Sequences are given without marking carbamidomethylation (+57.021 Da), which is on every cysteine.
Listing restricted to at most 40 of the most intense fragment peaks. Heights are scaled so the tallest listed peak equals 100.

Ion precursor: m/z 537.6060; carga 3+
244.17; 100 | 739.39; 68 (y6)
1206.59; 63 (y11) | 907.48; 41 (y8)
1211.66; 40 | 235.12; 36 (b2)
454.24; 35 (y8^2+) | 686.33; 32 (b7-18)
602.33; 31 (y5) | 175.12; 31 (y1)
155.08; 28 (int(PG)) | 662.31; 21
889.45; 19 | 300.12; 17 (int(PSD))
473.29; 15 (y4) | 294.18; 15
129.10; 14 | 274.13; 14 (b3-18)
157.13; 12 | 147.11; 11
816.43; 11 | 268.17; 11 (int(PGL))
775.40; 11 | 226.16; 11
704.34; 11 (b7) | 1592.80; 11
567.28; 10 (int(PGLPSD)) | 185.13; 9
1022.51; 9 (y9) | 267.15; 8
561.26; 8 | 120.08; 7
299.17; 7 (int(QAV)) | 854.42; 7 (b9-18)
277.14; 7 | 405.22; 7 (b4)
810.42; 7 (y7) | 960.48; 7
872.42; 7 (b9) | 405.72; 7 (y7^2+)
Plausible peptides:
#1 HPGLPSDPAHEQAVR (high)
Modifications: none | Elemental formula: C69H107N23O22 | Calculated mass: 1609.7961 Da | Precursor mass error: +0.0 ppm | Cleavages seen: 9 of 14 | Protein: Cystathionine gamma-synthase (metB2, A0ABY3Z475) | Position in protein: 275-289 | Taxon: Streptomyces rimosus | Precursor neutral mass: 1609.796 Da | Order not fixed by the main ion series: H1-P2, G3-L4, P5-S6, Q12-V14

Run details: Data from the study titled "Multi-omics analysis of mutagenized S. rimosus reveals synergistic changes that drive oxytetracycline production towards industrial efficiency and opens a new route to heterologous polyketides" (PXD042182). Sample from Streptomyces rimosus subsp. rimosus. Glass-bead lysis in ammonium bicarbonate, trifluoroethanol, DTT/iodoacetamide, trypsin digestion, SepPak cleanup; nanoLC C18 67 min gradient on Q Exactive Plus, data-dependent top 10 HCD; MaxQuant label-free quantification. Experimental condition: material: cells. Peptides were generated by digestion with trypsin. Where isotope peaks gave a fragment's charge, it was converted to its singly charged m/z.